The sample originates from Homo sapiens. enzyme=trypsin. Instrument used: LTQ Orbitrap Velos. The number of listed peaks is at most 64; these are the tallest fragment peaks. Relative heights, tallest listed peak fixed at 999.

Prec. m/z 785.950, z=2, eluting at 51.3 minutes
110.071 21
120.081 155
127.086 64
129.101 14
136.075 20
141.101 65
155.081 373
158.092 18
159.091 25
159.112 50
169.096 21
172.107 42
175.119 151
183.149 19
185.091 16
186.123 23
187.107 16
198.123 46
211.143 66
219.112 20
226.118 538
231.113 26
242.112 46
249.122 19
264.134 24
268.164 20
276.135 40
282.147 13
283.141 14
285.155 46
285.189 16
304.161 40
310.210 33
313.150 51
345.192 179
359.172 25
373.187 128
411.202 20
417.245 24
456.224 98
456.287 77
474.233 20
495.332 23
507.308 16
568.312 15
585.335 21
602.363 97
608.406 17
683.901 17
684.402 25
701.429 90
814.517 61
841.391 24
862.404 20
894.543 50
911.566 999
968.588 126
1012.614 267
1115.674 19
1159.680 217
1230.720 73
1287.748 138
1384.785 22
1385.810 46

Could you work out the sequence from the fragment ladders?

Precursor neutral mass is 1569.885 Da (m/z 785.950, charge state 2+).

Beginning at water plus a proton (19.018), read the y ions from the C-terminus:
y1 175.119: +156.101 = R
y2 304.161: +129.042 = E
y3 417.245: +113.084 = L/I
y4 602.363: +185.118 = K(+57.02)
y5 701.429: +99.066 = V
y6 814.517: +113.088 = L/I
y7 911.566: +97.049 = P
y8 1012.614: +101.048 = T
y9 1159.680: +147.066 = F
y10 1230.720: +71.040 = A
y11 1287.748: +57.028 = G
y12 1384.785: +97.037 = P
Going from the last y ion to the whole peptide (MH+): 186.11 = a gap that fits S + V (order open)

Together the steps give <186.11>PGAFTPLVK(+57.02)LER, with each open stretch written as its mass. L is written for L/I.

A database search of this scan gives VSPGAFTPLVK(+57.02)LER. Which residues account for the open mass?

186.11 = VS (calculated 186.100)
The whole peptide comes to 1569.888 Da, against 1569.885 measured.

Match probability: 90%
Fragment matches: 120.08: F immonium | 127.09: internal PG-CO | 155.08: internal PG | 158.09: y_1-NH3 | 159.11: a_2 | 169.10: b_2-H2O | 175.12: y_1 | 183.15: internal PL-CO | 185.09: internal SP | 187.11: b_2 | 211.14: internal PL | 219.11: internal AF | 226.12: internal PGA | 231.11: internal FT-H2O | 242.11: internal SPG | 249.12: internal FT | 276.14: internal GAF | 285.19: internal VK(+57.02) | 304.16: y_2 | 310.21: internal PLV | 313.15: internal SPGA | 373.19: internal PGAF | 417.25: y_3 | 456.29: y_7++ | 474.23: internal PGAFT | 495.33: internal PLVK(+57.02) | 585.34: y_4-NH3 | 602.36: y_4 | 683.90: y_12-H2O++ | 684.40: y_5-NH3 | 701.43: y_5 | 814.52: y_6 | 894.54: y_7-NH3 | 911.57: y_7 | 1012.61: y_8 | 1159.68: y_9 | 1230.72: y_10 | 1287.75: y_11 | 1384.79: y_12